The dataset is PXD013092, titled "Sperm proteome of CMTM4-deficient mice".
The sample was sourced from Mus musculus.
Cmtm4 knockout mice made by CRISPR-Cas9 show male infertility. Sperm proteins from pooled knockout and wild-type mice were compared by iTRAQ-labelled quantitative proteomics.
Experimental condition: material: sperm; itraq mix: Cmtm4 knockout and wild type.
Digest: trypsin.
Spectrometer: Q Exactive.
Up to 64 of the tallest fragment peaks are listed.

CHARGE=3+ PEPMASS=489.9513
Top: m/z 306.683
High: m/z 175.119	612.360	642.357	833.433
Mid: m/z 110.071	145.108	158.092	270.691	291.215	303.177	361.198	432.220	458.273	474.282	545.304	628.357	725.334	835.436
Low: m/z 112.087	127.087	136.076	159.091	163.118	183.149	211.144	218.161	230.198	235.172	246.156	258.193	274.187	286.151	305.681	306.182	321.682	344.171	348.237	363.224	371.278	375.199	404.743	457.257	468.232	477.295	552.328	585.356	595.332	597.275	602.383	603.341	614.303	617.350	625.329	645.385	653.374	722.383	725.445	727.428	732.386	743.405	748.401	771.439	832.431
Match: [iTRAQ4plex]-RPVDITPLEQR (confidence 99%)
Modified residues: an iTRAQ 4-plex tag on the N-terminus
Calculated monoisotopic mass: 1466.8327 Da
Intensity explained: 49%
Bonds covered: 7 of 10
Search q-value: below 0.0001
From protein: Coiled-coil domain-containing protein 90B, mitochondrial (Ccdc90b, Q8C3X2)
Protein positions: 47-57
Measured neutral mass: 1466.832 Da
Residues whose order the peaks leave open: R1-D4
Annotated peaks: Imm-R-17 at 112.087, whole tag at 145.108, y1-17 at 158.092, y1 at 175.119, int. PL-28 at 183.149, int. PL at 211.144, y2-17 at 286.151, y2 at 303.177, b4^2 at 306.683, y5^2 at 321.682, b5^2 at 363.224, b6-18^2 at 404.743, y3 at 432.220, y4 at 545.304, b4-17 at 595.332, b4 at 612.360, y5-17 at 625.329, y5 at 642.357, b5 at 725.445, y6 at 743.405